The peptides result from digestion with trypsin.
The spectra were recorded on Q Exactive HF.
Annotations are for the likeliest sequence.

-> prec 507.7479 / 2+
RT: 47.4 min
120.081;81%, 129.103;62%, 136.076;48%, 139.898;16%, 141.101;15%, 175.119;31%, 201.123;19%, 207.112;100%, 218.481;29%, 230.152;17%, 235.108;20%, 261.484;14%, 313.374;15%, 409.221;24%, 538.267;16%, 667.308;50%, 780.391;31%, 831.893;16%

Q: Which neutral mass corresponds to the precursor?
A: 1013.481 Da [(m/z − 1.00728) × 2].

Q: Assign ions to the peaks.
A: 207.112 -> a2 | 120.081 -> immonium F | 667.308 -> y5 | 136.076 -> immonium Y | 175.119 -> y1 | 780.391 -> y6 | 409.221 -> y3 | 235.108 -> b2 | 538.267 -> y4

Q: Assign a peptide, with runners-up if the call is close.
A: SFLEEYAR
Probability: 99%

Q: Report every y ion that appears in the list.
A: y1, y3, y4, y5 and y6.

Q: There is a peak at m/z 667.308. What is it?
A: The ion y5 gives the peak at m/z 667.308; it corresponds to the last 5 residues (EEYAR), charge 1+.

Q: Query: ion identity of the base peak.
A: The signal at m/z 207.112 is annotated a2: the first 2 residues (SF), charge 1+, minus CO.